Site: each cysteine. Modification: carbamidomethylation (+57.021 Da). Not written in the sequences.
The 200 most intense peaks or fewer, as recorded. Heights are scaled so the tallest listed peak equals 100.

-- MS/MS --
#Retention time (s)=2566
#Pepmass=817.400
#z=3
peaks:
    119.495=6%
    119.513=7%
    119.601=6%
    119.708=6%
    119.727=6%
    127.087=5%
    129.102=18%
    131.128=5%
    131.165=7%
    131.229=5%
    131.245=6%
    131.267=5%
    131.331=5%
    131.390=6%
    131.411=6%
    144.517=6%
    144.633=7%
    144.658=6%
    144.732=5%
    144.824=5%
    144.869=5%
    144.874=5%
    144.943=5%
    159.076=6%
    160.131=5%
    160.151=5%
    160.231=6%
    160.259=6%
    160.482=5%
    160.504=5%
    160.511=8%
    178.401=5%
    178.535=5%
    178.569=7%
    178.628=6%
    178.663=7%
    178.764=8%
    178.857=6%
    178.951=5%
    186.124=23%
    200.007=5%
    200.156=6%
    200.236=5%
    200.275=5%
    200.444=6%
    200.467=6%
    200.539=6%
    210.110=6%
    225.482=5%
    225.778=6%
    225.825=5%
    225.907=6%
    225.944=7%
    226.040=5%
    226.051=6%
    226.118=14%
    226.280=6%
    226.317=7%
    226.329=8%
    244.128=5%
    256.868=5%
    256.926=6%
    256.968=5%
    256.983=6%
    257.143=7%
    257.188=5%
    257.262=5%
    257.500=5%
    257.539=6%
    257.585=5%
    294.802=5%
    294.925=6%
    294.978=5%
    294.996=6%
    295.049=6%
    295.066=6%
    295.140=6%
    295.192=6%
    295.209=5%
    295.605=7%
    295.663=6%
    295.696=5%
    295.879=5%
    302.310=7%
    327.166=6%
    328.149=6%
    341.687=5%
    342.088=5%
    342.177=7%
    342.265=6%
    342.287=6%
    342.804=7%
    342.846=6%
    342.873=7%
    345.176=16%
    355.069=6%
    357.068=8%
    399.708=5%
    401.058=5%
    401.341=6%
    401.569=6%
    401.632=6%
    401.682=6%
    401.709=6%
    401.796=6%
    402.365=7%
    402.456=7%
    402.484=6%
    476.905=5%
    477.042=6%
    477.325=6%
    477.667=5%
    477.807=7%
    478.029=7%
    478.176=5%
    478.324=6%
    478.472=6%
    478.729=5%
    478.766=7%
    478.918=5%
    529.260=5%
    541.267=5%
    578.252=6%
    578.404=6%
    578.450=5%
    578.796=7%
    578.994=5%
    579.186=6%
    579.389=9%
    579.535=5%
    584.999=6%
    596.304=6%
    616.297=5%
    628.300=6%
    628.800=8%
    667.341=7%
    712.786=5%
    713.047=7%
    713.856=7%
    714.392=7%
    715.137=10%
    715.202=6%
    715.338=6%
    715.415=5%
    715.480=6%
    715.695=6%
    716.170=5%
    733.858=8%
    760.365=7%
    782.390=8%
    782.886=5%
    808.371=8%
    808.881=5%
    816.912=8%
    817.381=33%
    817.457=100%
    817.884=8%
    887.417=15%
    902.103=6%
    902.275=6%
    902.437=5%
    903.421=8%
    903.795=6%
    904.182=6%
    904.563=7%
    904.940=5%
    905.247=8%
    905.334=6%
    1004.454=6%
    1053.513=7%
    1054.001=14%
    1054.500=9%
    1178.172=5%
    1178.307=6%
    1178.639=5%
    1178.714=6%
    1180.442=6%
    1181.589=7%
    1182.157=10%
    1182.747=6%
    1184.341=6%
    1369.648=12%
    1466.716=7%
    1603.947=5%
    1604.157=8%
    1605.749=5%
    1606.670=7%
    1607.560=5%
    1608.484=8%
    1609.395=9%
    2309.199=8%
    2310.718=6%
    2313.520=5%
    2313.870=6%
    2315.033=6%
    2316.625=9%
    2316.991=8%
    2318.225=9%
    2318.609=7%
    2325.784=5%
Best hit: SAGKPGSASSGPPPMMTK(+114.04)AGGYTAK (confidence 0.80); alternatively SAGKPGSASSGPPPMMTKAGGYTAK(+114.04) (confidence 0.05)
From protein: RNA recognition motif domain (A0A0F7SS13) | Species: Phaffia rhodozyma
Ions assigned (best match):
* 596.304 = y6+
* 667.341 = y7+
* 1369.648 = y12+
* 1466.716 = y13+
* 733.858 = y13++
* 782.390 = y14++
* 1054.001 = y21++
* 159.076 = b2+
* 887.417 = b11+
* 541.267 = b13++
* 129.102 = y1-H2O+
* 628.300 = y11-NH3++
* 327.166 = b4-NH3+
* 628.800 = y11-NH3++ 13C
* 782.886 = y14++ 13C
* 1054.500 = y21++ 13C

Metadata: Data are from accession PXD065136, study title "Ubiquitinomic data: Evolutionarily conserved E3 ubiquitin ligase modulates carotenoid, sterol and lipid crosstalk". This sample is of Phaffia rhodozyma origin. Recorded for this sample: strain: CBS 6938; genotype: wild type; material: cells; time: 12 h culture; extract: K-ε-GG ubiquitin remnant peptide enrichment. The digestion used trypsin. Precursors were fragmented using HCD; instrument: Q Exactive HF-X.